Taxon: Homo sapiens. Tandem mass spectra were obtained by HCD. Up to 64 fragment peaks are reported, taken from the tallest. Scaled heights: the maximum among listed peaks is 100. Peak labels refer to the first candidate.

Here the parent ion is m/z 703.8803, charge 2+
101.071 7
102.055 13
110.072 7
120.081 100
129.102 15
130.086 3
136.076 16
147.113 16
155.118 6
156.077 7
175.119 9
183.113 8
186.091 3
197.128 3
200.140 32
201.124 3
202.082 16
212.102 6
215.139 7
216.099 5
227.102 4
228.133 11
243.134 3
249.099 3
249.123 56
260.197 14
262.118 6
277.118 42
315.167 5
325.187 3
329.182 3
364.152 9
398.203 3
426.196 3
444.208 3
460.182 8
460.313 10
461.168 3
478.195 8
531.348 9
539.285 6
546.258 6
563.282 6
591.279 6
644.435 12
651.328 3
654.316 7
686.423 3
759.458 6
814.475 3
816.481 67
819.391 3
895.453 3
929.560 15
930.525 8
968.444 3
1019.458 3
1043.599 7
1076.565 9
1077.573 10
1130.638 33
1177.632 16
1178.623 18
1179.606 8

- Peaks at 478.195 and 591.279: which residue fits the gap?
  Taking the difference yields 113.084, in agreement with leucine or isoleucine (L/I), residue mass 113.084.

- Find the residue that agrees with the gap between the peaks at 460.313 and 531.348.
  The gap amounts to 71.035; the matching residue is alanine (A) at residue mass 71.037.

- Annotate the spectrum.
  147.11 -> y1 +K, 260.20 -> y2 +L, 460.31 -> y4 +SI, 531.35 -> y5 +A, 644.44 -> y6 +L, 759.46 -> y7 +D, 816.48 -> y8 +G, 929.56 -> y9 +I, 1043.60 -> y10 +N, 1130.64 -> y11 +S, 277.12 -> b2 +FE, 364.15 -> b3 +S, 478.20 -> b4 +N, 591.28 -> b5 +I, 129.10 -> y1-18, 130.09 -> y1-17, 460.18 -> b4-18, 461.17 -> b4-17, 249.12 -> a2, 563.28 -> a5, 183.11 -> internal-SI-18, 200.14 -> internal-NI-28, 201.12 -> internal-SI, 202.08 -> internal-SN, 228.13 -> internal-NI, 315.17 -> internal-SNI, 444.21 -> internal-ESNI, 102.06 -> E immonium, 120.08 -> F immonium

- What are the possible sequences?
  FESNIGDLASILK (0.99)